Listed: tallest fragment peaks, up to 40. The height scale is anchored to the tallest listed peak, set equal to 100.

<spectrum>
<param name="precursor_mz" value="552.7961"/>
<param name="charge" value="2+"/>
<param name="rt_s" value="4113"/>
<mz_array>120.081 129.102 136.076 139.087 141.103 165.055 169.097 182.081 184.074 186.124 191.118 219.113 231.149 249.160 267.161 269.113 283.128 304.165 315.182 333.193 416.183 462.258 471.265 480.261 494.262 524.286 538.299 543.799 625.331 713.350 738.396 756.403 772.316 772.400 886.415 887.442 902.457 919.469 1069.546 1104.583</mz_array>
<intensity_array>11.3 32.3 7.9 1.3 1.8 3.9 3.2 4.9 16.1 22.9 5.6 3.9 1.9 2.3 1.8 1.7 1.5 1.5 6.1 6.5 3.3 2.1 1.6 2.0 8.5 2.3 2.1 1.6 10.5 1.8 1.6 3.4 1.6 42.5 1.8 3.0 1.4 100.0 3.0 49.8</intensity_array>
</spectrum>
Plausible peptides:
1. GKFFSRLSY | almost certain, 99%
Mods: none; Molecular formula: C53H77N13O13; Calculated mass: 1103.5764 Da; Mass error: +1.1 ppm; Explained intensity: 73%; Bonds covered: 7 of 8; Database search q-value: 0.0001; Protein match: Zinc finger protein 12 (ZNF12, P17014); Residues: 443-451; Organism: Homo sapiens
Peak identities:
m/z 120.08: Imm-F
m/z 136.08: Imm-Y
m/z 169.10: b2-17
m/z 182.08: y1
m/z 186.12: b2
m/z 269.11: y2
m/z 304.17: y5-18^2
m/z 315.18: b3-18
m/z 333.19: b3
m/z 462.26: b8^2
m/z 480.26: b4
m/z 524.29: y8^2
m/z 538.30: y4
m/z 625.33: y5
m/z 772.40: y6
m/z 919.47: y7
m/z 1104.58: prec

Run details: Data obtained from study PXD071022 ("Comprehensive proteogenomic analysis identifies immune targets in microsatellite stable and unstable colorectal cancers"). The analysed material came from Homo sapiens. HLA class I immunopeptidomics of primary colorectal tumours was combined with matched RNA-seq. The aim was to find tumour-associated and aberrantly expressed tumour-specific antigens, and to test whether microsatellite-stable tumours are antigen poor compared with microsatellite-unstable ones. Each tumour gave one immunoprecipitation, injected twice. Recorded for this sample: material: primary tumor tissue (colon); clinical group: colorectal adenocarcinoma; extract: HLA class I peptides (W6/32 immunoprecipitation). These are peptides measured without any protease digest. Instrument used: Orbitrap Ascend.